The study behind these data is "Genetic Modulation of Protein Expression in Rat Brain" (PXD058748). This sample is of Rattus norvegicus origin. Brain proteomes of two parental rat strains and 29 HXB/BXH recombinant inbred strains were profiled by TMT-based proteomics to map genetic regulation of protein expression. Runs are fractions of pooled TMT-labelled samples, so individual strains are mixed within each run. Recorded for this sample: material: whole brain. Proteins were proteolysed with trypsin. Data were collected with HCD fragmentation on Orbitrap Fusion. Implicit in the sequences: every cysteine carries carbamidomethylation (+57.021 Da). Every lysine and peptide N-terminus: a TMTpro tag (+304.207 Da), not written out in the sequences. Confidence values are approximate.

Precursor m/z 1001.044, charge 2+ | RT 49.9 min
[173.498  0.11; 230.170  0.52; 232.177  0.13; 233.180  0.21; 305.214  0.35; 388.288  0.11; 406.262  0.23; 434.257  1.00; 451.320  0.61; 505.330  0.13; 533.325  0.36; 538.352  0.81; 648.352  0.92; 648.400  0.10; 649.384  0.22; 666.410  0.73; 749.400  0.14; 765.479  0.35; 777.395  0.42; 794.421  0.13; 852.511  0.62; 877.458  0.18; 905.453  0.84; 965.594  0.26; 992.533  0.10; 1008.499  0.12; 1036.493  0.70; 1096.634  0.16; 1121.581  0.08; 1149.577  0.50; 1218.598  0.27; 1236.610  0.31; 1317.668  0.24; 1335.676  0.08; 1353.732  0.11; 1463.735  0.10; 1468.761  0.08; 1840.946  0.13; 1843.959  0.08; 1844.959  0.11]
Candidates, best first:
#1 EVDEQMLSVQSK [confident]
Modifications: only the fixed ones | Monoisotopic mass: 2000.0745 Da | Intensity explained: 88% | Cleavages seen: 11 of 11 | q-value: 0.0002 | Taxon: Rattus norvegicus | Observed mass: 2000.073 Da | Residues the ladder does not order: none
Marked peaks: b1 (434.26), b3 (648.35), b5 (905.45), y2 (538.35), y3 (666.41), b6 (1036.49), y5 (852.51), y1 (451.32), b7 (1149.58), b4 (777.40), b2 (533.33), y4 (765.48), intact tag (305.21), b8 (1236.61), b8-H2O (1218.60), y6 (965.59), b9-H2O (1317.67), a1 (406.26), y3-NH3 (649.38), a5 (877.46), y7 (1096.63), a4 (749.40), a2 (505.33), a6 (1008.50), y9 (1353.73), b10 (1463.74), precursor-NH3²⁺ (992.53), y3-H2O (648.40), a7 (1121.58), b9 (1335.68), y10 (1468.76)